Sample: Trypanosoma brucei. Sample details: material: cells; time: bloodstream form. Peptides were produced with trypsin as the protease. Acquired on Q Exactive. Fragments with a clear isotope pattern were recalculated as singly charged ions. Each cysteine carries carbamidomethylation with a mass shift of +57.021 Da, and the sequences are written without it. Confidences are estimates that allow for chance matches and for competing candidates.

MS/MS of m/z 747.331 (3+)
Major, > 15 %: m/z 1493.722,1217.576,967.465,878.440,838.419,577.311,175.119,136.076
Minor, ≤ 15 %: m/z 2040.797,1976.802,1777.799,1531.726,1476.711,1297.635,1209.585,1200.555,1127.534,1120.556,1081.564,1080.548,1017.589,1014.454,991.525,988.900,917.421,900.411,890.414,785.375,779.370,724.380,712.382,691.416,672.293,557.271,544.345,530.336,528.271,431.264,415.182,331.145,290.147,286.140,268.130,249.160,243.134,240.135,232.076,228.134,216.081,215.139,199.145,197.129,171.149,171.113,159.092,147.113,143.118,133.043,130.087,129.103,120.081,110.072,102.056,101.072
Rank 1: VACMSCSFGIINDIDHGSEK (0.99)
Chemical formula: C92H146N26O33S3
Intensity explained: 23%
Bond coverage: 11 of 19
Source protein: DAGKc domain-containing protein (Tb07.27M11.420, Q57WS6)
Position in protein: 490-509
Taxon: Trypanosoma brucei
Precursor neutral mass: 2238.971 Da
Order not fixed by the main ion series: V1-A2, M4-C6, S7-F8, G9-I10, H16-E19
Annotated peaks: 1014.454 -> y9; 120.081 -> immonium F; 1127.534 -> y10; 133.043 -> immonium C(cam); 129.103 -> y1-H2O; 102.056 -> immonium E; 143.118 -> a2; 331.145 -> b3; 171.113 -> b2; 900.411 -> y8; 557.271 -> y5; 110.072 -> immonium H; 147.113 -> y1; 1297.635 -> y12; 672.293 -> y6; 785.375 -> y7; 1531.726 -> y14; 130.087 -> y1-NH3